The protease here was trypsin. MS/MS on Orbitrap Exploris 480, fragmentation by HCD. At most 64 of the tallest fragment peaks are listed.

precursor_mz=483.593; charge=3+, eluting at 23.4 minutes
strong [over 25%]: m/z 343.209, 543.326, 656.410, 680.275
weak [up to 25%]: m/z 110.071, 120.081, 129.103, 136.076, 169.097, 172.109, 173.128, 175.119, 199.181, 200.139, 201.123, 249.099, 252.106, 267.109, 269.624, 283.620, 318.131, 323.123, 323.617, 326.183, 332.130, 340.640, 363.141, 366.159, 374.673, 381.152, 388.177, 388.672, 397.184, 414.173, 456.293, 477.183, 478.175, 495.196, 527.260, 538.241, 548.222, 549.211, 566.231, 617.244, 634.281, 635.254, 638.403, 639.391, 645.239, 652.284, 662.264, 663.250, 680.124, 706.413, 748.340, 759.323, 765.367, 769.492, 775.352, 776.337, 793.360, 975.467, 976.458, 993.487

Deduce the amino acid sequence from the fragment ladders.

Precursor: m/z 483.593; charge: 3+; neutral mass: 1447.757 Da.

Reading from the C-terminal end, the y series starts at water plus a proton (19.018):
y1 175.119: +156.101 = R
y3 343.209: +168.090 = possibly A + P (order not shown)
y4 456.293: +113.084 = L/I
y5 543.326: +87.033 = S
y6 656.410: +113.084 = L/I
y7 769.492: +113.082 = L/I
Going from the last y ion to the whole peptide (MH+): 679.27 = residues left unassigned

The b series is read from the N-terminus and starts from a proton (1.007):
b2 267.109: +266.102 = possibly E + H (order not shown)
b3 381.152: +114.043 = N
b4 495.196: +114.044 = N
b5 566.231: +71.035 = A
b6 680.275: +114.044 = N
b7 793.360: +113.085 = L/I

Result: [266.102]NNANLLSL[168.090]R, incomplete where a mass is shown. Leu and Ile weigh the same, so both are written L.

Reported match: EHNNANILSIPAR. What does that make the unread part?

The gap of 266.102 is EH, calculated 266.102.
The gap of 168.090 is PA, calculated 168.090.
Peptide mass: 1447.753 Da (calculated).

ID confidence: 0.99
Matched peaks: 175.119: y1 +R; 343.209: y3 +PA; 172.109: y3++; 456.293: y4 +I; 543.326: y5 +S; 656.410: y6 +L; 769.492: y7 +I; 267.109: b2 +EH; 381.152: b3 +N; 495.196: b4 +N; 566.231: b5 +A; 283.620: b5++; 680.275: b6 +N; 340.640: b6++; 793.360: b7 +I; 397.184: b7++; 326.183: y3-NH3; 638.403: y6-H2O; 249.099: b2-H2O; 363.141: b3-H2O; 477.183: b4-H2O; 548.222: b5-H2O; 549.211: b5-NH3; 662.264: b6-H2O; 663.250: b6-NH3; 332.130: b6-NH3++; 775.352: b7-H2O; 776.337: b7-NH3; 388.177: b7-H2O++; 388.672: b7-NH3++; 975.467: b9-H2O; 976.458: b9-NH3; 538.241: a5; 652.284: a6; 765.367: a7; 169.097: internal PA; 173.128: internal LS-CO; 201.123: internal LS; 414.173: internal NNAN; 110.071: imm(H)